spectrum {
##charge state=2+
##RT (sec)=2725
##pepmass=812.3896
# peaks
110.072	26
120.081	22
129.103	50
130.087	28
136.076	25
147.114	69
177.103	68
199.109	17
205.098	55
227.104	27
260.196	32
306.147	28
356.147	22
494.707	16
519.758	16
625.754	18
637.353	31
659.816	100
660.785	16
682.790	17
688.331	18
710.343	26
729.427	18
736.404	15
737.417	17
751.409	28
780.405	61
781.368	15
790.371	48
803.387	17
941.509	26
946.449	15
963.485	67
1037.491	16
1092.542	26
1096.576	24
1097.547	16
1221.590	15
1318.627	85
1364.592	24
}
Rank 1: GFTPEEPDGLNNALK with a sodium ion in place of a proton (+21.982 Da) (unlocalised)
Assignment confidence: fairly confident, 90%
Not ruled out: none in contention
Species: Saccharomyces cerevisiae
Annotated peaks: y1 (147.114), y2 (260.196), y7 (729.427), y9 (963.485), y10 (1092.542), y11 (1221.590), y12 (1318.627), y12 2+ (659.816), y13 2+ (710.343), b2 (205.098), b3 (306.147), b13 (1364.592), y1-H2O (129.103), y1-NH3 (130.087), y9-NH3 (946.449), a2 (177.103), precursor-H2O 2+ (803.387), internal TP (199.109), internal PE (227.104), internal PEE (356.147), imm F (120.081)

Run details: The sample was obtained from Saccharomyces cerevisiae. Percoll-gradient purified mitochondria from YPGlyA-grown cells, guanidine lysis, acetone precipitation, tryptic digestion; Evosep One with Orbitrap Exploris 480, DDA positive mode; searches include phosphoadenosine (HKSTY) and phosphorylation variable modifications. Recorded for this sample: material: mitochondria; genotype: fmp40 deletion; method: Orbitrap Exploris 480, DDA positive mode. Enzyme used for proteolysis: trypsin. The fragmentation method was HCD.